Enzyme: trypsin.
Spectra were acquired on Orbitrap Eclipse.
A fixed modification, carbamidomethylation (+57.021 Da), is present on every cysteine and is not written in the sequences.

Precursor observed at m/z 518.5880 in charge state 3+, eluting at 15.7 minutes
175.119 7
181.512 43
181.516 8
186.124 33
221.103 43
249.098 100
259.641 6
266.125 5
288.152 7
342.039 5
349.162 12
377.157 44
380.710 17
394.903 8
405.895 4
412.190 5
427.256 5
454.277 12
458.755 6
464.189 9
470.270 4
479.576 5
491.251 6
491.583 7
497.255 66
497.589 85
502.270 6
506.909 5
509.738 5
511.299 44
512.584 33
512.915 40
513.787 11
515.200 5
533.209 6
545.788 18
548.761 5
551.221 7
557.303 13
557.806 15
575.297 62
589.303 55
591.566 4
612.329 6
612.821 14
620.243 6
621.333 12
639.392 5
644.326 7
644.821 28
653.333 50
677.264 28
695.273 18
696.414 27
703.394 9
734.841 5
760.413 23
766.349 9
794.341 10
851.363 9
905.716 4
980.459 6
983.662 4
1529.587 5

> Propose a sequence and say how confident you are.
[-17.0265]-QHQSSSGVGKGPVM[+15.9949]R
Chance of being right: 0.99

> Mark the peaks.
[(175.119, "y1"), (259.641, "y4++"), (575.297, "y5"), (288.152, "y5++"), (703.394, "y6"), (760.413, "y7"), (380.710, "y7++"), (458.755, "y9++"), (502.270, "y10++"), (545.788, "y11++"), (589.303, "y12++"), (653.333, "y13++"), (249.098, "b2"), (377.157, "b3"), (464.189, "b4"), (551.221, "b5"), (695.273, "b7"), (794.341, "b8"), (851.363, "b9"), (454.277, "y4-CH4SO"), (511.299, "y5-CH4SO"), (639.392, "y6-CH4SO"), (696.414, "y7-CH4SO"), (470.270, "y10-CH4SO++"), (513.787, "y11-CH4SO++"), (557.303, "y12-CH4SO++"), (621.333, "y13-CH4SO++"), (644.326, "y13-H2O++"), (644.821, "y13-NH3++"), (533.209, "b5-H2O"), (620.243, "b6-H2O"), (677.264, "b7-H2O"), (509.738, "b11-H2O++"), (221.103, "a2"), (349.162, "a3"), (766.349, "a8"), (497.255, "precursor-CH4SO+++"), (512.584, "precursor-H2O+++"), (512.915, "precursor-NH3+++"), (186.124, "int. GK"), (266.125, "int. HQ"), (497.589, "precursor-CH4SO+++ isotope"), (557.806, "y12-CH4SO++ isotope")]

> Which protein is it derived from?
Uncharacterized protein (CHLRE_03g199871v5, A0A2K3DZJ7), residues 626 to 640.

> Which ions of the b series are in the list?
b2, b3, b4, b5, b7, b8 and b9.

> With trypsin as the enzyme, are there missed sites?
Cleavage was missed after K10, for a total of 1.

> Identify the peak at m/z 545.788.
m/z 545.788 is assigned as y11++, that is, the last 11 residues (SSGVGKGPVMR), charge 2+.